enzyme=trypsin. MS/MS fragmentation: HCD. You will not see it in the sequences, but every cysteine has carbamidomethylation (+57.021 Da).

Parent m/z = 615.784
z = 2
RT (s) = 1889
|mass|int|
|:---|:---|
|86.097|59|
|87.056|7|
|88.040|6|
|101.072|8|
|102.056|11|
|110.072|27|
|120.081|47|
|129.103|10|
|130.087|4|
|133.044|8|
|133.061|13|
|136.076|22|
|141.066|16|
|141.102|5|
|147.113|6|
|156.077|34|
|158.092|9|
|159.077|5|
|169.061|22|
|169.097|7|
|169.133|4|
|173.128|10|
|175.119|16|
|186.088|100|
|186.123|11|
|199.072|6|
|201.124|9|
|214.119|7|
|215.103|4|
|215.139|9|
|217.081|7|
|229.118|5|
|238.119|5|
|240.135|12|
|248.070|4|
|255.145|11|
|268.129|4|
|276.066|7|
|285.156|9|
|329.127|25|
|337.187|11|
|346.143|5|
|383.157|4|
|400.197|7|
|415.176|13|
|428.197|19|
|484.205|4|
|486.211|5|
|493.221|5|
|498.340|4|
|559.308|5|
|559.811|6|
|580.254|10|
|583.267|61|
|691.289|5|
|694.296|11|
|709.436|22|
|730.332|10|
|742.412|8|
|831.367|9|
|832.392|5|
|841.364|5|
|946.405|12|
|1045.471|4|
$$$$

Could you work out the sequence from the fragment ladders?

Precursor m/z = 615.784, charge = 2+, neutral mass = 1229.553 Da.

The y ions, taken from the C-terminus, build up from water plus a proton (19.018):
y1 156.077: +137.059 = H
y2 255.145: +99.068 = V
y3 415.176: +160.031 = C(+57.02)
y4 486.211: +71.035 = A
y5 583.267: +97.056 = P
y6 730.332: +147.065 = F
y7 831.367: +101.035 = T
y8 946.405: +115.038 = D
y9 1045.471: +99.066 = V
Taking the last y ion from MH+ leaves 185.09 = perhaps A + N, or G + Q (order unknown)

b-ion ladder, read starting at the N-terminus, from a single proton (1.007):
b2 186.088: +185.081 = perhaps A + N, or G + Q (order unknown)
b3 285.156: +99.068 = V

Reading, N- to C-terminus: [185.081 Da]VDTFPACVH (unresolved stretches are given as masses).

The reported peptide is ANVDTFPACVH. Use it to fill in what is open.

AN accounts for the 185.081 gap (calc. 185.080).
The peptide's calculated mass is 1229.550 Da.

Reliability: firm
Explained peaks: 87.056 [imm. N], 88.040 [imm. D], 110.072 [imm. H], 120.081 [imm. F], 133.044 [imm. C(cam)], 141.102 [int(PA-CO)], 156.077 [y(1)], 158.092 [a(2)], 169.061 [b(2)-NH3], 169.097 [int(PA)], 186.088 [b(2)], 186.123 [int(NV-CO)], 199.072 [int(DT-H2O)], 214.119 [int(NV)], 215.103 [int(VD)], 217.081 [int(DT)], 255.145 [y(2)], 268.129 [b(3)-NH3], 285.156 [b(3)], 329.127 [int(PAC)], 383.157 [b(4)-NH3], 415.176 [y(3)], 428.197 [int(PACV)], 484.205 [b(5)-NH3], 486.211 [y(4)], 580.254 [y(10)++], 583.267 [y(5)], 730.332 [y(6)], 831.367 [y(7)], 946.405 [y(8)], 1045.471 [y(9)]